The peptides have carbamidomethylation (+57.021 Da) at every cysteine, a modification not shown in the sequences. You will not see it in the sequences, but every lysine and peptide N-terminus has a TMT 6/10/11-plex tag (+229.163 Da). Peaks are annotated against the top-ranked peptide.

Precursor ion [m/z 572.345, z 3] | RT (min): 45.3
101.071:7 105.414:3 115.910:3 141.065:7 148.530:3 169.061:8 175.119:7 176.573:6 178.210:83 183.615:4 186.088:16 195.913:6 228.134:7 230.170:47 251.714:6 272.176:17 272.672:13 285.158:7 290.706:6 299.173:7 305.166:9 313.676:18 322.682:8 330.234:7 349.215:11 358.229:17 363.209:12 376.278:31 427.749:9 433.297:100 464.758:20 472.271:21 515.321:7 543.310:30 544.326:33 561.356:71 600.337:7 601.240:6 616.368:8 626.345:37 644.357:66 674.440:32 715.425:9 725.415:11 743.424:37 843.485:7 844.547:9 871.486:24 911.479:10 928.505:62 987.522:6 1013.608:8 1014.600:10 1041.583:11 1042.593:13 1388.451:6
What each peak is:
- y1 +K, 376.278
- y2 +G, 433.297
- y3 +Q, 561.356
- y4 +I, 674.440
- y6 +GL, 844.547
- b1 +Q, 358.229
- b2 +N, 472.271
- b3 +A, 543.310
- b4 +T, 644.357
- b5 +V, 743.424
- b6 +Q, 871.486
- b7 +G, 928.505
- b8 +L, 1041.583
- y3-NH3, 544.326
- b4-H2O, 626.345
- b5-H2O, 725.415
- b7-NH3, 911.479
- a1, 330.234
- a6, 843.485
- int NA, 186.088
- int VQ, 228.134
- int VQG, 285.158
- int QGL, 299.173
- imm Q, 101.071
- cleaved tag, 230.170
- b8 M+1, 1042.593
Peptide: QNATVQGLIQGK
Reliability: confident
Next best: n/a
Modified residues: only the fixed ones | Formula: C69[13C]8H133N19[15N]2O22 | Intensity explained: 69% | Backbone bonds with an ion: 11 of 11 | Residues the ladder does not order: none

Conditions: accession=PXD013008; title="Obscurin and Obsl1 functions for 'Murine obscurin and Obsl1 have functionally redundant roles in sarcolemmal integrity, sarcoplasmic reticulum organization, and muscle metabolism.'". Source species: Mus musculus. Recorded for this sample: run type: fraction series; material: tibialis anterior muscle. The protein sample was treated with trypsin for digestion. These are HCD spectra acquired on LTQ Orbitrap Elite.